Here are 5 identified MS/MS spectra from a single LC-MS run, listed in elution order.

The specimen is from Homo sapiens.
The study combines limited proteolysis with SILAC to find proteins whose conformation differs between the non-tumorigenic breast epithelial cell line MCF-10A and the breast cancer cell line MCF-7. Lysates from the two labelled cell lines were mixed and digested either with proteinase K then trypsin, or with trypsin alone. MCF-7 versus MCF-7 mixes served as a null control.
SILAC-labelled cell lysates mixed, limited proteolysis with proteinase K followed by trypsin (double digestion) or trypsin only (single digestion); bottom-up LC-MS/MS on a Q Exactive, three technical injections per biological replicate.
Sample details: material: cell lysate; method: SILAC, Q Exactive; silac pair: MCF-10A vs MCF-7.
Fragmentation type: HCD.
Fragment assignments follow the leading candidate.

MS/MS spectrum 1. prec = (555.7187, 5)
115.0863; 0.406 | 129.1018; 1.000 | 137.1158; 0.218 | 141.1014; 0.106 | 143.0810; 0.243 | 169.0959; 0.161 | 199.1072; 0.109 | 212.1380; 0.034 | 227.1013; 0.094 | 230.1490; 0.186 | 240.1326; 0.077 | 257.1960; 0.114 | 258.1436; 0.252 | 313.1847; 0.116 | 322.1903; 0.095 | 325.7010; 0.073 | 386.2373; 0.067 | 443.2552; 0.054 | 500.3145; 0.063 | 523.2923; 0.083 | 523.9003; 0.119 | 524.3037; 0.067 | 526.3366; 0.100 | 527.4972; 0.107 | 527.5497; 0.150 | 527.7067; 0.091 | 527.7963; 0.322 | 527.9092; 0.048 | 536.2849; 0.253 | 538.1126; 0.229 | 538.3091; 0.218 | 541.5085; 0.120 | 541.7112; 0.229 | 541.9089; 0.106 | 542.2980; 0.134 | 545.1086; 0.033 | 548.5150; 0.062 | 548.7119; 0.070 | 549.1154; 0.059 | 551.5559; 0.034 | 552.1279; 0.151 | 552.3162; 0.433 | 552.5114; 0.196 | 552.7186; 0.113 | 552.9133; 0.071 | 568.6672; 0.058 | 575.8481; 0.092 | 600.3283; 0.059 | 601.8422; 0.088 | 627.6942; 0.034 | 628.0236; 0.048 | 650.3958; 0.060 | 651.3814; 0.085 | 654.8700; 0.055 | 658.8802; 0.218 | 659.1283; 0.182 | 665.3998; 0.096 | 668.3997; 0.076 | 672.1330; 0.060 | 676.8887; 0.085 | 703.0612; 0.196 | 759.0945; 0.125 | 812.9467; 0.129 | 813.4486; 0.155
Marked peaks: 258.1436 -> y3 +PAA, 386.2373 -> y4 +K, 322.1903 -> y6^2 +EK, 536.2849 -> y10^2, 600.3283 -> y11^2 +K, 443.2552 -> y12^3 +K, 812.9467 -> y15^2 +PAE, 542.2980 -> y15^3, 627.6942 -> y17^3 +KK, 703.0612 -> y19^3 +PE, 759.0945 -> y21^3 +PA, 541.5085 -> y25^5, 143.0810 -> b2 +AA, 500.3145 -> b5 +TKK, 668.3997 -> b7 +PA, 575.8481 -> b11^2, 568.6672 -> b16^3, 240.1326 -> y3-H2O, 313.1847 -> y6-H2O^2, 650.3958 -> b7-H2O, 651.3814 -> b7-NH3, 325.7010 -> b7-H2O^2, 115.0863 -> a2, 552.3162 -> prec-NH3^5, 541.7112 -> y25^5 M+1, 541.9089 -> y25^5 M+2, 552.5114 -> prec-NH3^5 M+1, 628.0236 -> y17^3 M+1, 813.4486 -> y15^2 M+1
Interpretation: AATKKPAPEKKPAEKKPTTEEKKPAA (prob. 90%)

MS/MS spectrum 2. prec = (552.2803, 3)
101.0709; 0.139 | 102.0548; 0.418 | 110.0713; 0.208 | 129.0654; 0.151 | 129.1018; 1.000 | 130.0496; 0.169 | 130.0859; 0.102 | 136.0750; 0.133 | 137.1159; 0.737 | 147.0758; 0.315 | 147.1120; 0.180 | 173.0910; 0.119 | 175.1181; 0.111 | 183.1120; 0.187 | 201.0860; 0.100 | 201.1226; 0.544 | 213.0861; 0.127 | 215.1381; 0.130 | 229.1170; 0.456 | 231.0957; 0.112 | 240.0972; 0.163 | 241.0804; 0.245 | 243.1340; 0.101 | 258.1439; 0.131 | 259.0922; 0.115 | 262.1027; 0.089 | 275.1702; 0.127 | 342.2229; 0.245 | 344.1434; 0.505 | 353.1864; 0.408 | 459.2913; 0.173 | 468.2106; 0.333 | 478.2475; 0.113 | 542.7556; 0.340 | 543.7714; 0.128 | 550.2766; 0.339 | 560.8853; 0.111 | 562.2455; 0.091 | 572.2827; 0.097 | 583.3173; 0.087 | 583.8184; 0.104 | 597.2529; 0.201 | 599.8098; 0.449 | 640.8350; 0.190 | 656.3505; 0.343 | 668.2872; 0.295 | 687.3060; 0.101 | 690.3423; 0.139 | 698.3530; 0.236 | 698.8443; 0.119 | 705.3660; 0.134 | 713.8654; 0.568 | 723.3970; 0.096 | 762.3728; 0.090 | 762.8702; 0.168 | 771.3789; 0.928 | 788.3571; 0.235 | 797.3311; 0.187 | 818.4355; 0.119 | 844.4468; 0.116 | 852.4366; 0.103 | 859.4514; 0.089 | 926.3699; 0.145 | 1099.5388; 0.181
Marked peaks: 147.0758 -> y1 +Q, 262.1027 -> y2 +D, 562.2455 -> y5 +KGD, 690.3423 -> y6 +K, 818.4355 -> y7 +K, 478.2475 -> y8^2 +H, 1099.5388 -> y10 +SG, 550.2766 -> y10^2, 599.8098 -> y11^2 +V, 656.3505 -> y12^2 +I, 713.8654 -> y13^2 +D, 771.3789 -> y14^2 +D, 229.1170 -> b2 +ID, 344.1434 -> b3 +D, 129.0654 -> y1-H2O, 130.0496 -> y1-NH3, 762.3728 -> y14-H2O^2, 762.8702 -> y14-NH3^2, 201.1226 -> a2, 101.0709 -> Q immonium, 110.0713 -> H immonium
Interpretation: IDDIVSGHKKKGDDQ (prob. 90%)

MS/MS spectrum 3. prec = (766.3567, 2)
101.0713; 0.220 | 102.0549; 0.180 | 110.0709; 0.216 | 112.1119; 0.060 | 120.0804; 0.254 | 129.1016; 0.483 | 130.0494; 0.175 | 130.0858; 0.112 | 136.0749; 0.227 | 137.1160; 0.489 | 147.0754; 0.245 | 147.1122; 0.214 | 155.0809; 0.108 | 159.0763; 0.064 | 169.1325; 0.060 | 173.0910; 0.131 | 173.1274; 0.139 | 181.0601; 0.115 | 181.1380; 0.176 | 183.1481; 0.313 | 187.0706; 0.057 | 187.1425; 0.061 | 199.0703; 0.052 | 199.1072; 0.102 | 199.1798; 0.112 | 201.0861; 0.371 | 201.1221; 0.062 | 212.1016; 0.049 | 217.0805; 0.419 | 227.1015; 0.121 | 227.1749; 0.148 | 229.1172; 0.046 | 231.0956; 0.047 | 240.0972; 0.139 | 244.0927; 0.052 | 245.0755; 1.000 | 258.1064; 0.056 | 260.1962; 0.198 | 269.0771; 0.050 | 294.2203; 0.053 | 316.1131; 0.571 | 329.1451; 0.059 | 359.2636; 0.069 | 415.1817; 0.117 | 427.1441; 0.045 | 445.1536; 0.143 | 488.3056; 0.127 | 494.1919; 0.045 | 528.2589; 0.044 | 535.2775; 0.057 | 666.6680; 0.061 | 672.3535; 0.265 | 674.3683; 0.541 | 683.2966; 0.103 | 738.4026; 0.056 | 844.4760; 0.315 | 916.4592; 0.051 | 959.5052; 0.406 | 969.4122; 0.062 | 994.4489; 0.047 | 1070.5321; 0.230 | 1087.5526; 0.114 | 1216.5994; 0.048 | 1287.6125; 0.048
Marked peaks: 147.1122 -> y1 +K, 260.1962 -> y2 +L, 359.2636 -> y3 +V, 488.3056 -> y4 +E, 674.3683 -> y6 +GE, 844.4760 -> y8 +GI, 959.5052 -> y9 +D, 1087.5526 -> y10 +Q, 1216.5994 -> y11 +E, 245.0755 -> b2 +DE, 316.1131 -> b3 +A, 445.1536 -> b4 +E, 129.1016 -> y1-H2O, 130.0858 -> y1-NH3, 1070.5321 -> y10-NH3, 535.2775 -> y10-H2O^2, 427.1441 -> b4-H2O, 217.0805 -> a2, 159.0763 -> internal GE-CO, 173.0910 -> internal EA-CO, 187.0706 -> internal GE, 201.0861 -> internal EA, 201.1221 -> internal EV-CO, 229.1172 -> internal EV, 240.0972 -> internal EQ-H2O, 244.0927 -> internal QD, 258.1064 -> internal EQ, 329.1451 -> internal AEQ, 415.1817 -> internal GEEV, 101.0713 -> Q immonium, 102.0549 -> E immonium
Interpretation: DEAEQDGIGEEVLK (prob. 99%)

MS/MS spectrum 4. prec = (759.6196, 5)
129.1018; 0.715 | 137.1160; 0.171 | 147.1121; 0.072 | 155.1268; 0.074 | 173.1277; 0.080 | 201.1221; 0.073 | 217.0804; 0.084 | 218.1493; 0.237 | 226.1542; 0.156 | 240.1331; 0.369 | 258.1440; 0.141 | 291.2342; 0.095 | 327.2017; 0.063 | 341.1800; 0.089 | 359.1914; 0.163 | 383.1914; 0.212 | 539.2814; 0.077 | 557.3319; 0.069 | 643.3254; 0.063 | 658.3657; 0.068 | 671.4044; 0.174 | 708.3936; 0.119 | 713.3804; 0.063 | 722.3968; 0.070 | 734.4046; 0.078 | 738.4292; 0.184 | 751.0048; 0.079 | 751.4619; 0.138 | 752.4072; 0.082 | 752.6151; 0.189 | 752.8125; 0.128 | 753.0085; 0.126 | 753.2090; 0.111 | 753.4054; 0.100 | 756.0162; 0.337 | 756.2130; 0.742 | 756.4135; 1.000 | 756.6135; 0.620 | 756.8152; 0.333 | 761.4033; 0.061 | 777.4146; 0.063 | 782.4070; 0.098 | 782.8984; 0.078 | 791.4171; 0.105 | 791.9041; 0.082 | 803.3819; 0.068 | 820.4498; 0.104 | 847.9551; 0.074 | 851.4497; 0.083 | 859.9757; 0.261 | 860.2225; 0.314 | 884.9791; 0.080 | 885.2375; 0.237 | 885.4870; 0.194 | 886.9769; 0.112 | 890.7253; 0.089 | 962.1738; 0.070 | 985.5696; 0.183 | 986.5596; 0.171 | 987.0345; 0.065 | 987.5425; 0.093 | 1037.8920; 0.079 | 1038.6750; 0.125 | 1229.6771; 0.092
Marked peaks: 147.1121 -> y1 +K, 218.1493 -> y2 +A, 671.4044 -> y6, 985.5696 -> y10, 557.3319 -> y11^2 +K, 886.9769 -> y17^2, 986.5596 -> y19^2 +AK, 738.4292 -> y21^3 +IK, 962.1738 -> y28^3, 258.1440 -> b2 +EK, 359.1914 -> b3 +T, 791.4171 -> b15^2, 847.9551 -> b16^2 +I, 851.4497 -> b24^3, 129.1018 -> y1-H2O, 201.1221 -> y2-NH3, 327.2017 -> y6-H2O^2, 240.1331 -> b2-H2O, 341.1800 -> b3-H2O, 782.4070 -> b15-H2O^2, 782.8984 -> b15-NH3^2, 756.0162 -> prec-H2O^5, 756.2130 -> prec-NH3^5, 756.4135 -> prec-NH3^5 M+1, 756.6135 -> prec-NH3^5 M+2, 756.8152 -> prec-NH3^5 M+3
Interpretation: EKTPKTPKGPSSVEDIKAKMQASIEKGGSLPKVEAK (prob. 90%)

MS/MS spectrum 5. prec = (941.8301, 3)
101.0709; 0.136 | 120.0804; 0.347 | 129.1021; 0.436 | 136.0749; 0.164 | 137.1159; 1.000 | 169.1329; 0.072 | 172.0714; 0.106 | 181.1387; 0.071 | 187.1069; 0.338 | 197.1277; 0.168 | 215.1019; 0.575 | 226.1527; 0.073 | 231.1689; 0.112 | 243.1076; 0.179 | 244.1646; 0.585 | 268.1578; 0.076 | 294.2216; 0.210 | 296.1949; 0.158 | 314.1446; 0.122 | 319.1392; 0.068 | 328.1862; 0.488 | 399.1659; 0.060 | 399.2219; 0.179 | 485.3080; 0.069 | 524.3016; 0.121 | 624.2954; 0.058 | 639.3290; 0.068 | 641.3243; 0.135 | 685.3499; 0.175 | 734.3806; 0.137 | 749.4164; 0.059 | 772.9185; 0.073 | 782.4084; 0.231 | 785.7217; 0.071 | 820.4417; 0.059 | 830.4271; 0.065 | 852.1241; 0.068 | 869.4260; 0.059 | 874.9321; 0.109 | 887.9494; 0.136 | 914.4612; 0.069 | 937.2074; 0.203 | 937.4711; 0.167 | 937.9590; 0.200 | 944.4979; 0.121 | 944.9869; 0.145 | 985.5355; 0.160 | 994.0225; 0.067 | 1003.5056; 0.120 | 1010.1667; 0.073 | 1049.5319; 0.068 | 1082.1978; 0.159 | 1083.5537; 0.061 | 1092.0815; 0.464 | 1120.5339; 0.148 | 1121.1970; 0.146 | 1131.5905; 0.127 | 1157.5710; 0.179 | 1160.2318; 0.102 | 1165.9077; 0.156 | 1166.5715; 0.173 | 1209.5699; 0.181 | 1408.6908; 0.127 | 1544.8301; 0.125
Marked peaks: 244.1646 -> y2 +PK, 485.3080 -> y4 +QI, 1003.5056 -> y10, 1544.8301 -> y16, 772.9185 -> y16^2, 830.4271 -> y17^2 +N[+0.9840], 887.9494 -> y18^2 +D, 944.4979 -> y19^2 +I, 994.0225 -> y20^2 +V, 1092.0815 -> y22^2 +PV, 215.1019 -> b2 +DV, 328.1862 -> b3 +I, 399.2219 -> b4 +A, 641.3243 -> b6 +NQ, 129.1021 -> y1-H2O, 226.1527 -> y2-H2O, 914.4612 -> y9-H2O, 624.2954 -> b6-NH3, 187.1069 -> a2, 296.1949 -> internal PVV, 314.1446 -> internal ANQ, 524.3016 -> internal PVVID, 639.3290 -> internal PVVIDN[+0.9840], 101.0709 -> Q immonium, 120.0804 -> F immonium
Interpretation: DVIANQPVVIDN[+0.9840]GSGVIKAGFAGDQIPK (prob. 90%)